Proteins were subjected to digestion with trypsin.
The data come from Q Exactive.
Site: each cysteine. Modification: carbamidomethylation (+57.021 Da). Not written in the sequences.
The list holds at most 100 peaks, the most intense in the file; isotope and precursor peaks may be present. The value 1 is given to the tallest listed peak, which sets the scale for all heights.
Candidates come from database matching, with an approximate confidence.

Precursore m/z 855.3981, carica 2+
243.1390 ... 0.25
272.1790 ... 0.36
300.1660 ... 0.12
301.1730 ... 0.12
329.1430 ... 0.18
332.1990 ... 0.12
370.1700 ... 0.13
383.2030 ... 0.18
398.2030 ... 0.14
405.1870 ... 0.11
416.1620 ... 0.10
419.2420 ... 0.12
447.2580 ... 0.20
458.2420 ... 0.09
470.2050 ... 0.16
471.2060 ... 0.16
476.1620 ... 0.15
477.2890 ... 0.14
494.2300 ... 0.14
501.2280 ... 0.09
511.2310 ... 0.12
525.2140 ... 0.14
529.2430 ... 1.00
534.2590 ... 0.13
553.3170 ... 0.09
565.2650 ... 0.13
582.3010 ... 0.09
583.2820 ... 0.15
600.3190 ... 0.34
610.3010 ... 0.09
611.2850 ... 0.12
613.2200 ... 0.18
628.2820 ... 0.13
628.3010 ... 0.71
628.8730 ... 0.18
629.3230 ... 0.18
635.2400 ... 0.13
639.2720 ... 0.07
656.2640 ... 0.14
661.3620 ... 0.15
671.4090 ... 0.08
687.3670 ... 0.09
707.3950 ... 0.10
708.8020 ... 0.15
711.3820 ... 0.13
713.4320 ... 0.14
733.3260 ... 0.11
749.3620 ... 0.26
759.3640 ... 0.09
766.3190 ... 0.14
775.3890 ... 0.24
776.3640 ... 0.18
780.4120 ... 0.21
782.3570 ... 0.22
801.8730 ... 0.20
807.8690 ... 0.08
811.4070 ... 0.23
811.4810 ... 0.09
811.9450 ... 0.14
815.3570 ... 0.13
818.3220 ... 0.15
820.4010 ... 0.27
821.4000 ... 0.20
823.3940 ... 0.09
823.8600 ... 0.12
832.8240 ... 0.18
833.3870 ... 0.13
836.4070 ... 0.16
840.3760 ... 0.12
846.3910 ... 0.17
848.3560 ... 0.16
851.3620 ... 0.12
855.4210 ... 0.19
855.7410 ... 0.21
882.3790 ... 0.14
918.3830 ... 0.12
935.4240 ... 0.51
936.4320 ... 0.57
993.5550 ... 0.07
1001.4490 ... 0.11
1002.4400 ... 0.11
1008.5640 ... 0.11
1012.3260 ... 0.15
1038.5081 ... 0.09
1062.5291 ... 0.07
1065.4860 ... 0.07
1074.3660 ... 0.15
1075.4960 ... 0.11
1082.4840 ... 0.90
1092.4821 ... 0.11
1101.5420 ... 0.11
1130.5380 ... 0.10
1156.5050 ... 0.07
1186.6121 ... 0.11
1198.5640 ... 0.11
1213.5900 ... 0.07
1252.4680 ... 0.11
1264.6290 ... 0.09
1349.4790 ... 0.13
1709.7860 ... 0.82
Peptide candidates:
  LWNDVFN(+0.98)ASQDMLR, probability 99%
Modifications: deamidation on N7; Precursor mass error: -3.7 ppm; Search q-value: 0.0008; Protein match: Malate synthase (MS1, Q6X898); Location: 225-238; Species: Chlamydomonas reinhardtii; Order not shown by the fragments: L1-W2, N3-D4, S9-D11, M12-R14
Peak identities: 272.1790 [a2]; 300.1660 [b2]; 329.1430 [internal NDV]; 419.2420 [y3]; 511.2310 [b4-H2O]; 529.2430 [b4]; 610.3010 [b5-H2O]; 611.2850 [b5-NH3]; 628.3010 [b5]; 749.3620 [y6]; 775.3890 [b6]; 820.4010 [y7]; 821.4000 [y7 iso1]; 846.3910 [p-H2O++]; 918.3830 [y8-NH3]; 935.4240 [y8]; 936.4320 [y8 iso1]; 1065.4860 [y9-NH3]; 1082.4840 [y9]; 1709.7860 [p]